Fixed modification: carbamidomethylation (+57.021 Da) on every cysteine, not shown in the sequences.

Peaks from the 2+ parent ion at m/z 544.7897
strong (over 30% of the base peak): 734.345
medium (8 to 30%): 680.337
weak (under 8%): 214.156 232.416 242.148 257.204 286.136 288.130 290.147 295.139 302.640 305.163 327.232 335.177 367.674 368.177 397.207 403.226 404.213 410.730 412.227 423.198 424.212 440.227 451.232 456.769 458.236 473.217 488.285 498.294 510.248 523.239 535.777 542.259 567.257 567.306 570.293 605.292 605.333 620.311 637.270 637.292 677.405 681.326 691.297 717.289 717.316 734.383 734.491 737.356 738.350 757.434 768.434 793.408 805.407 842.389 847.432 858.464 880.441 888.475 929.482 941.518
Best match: AGLLPADRFE
Estimated confidence: 98%
Elemental formula: C49H77N13O15 | Protein match: UDP-3-O-acyl-N-acetylglucosamine deacetylase (lpxC, A0A0H3C9F2) | Neutral mass: 1087.565 Da
Peak annotations: 451.232: y3 | 637.292: y5 | 734.345: y6 | 367.674: y6++ | 847.432: y7 | 424.212: y7++ | 242.148: b3 | 941.518: b9 | 717.316: y6-NH3 | 214.156: a3 | 535.777: p-H2O++ | 397.207: internal LPAD | 440.227: internal PADR

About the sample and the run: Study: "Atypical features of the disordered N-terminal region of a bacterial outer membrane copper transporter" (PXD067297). The sample analysed here came from Caulobacter vibrioides NA1000. The sample: strain: NA1000; medium: PYE. Proteins were cut into peptides with trypsin. What were the spectra measured on? timsTOF Pro.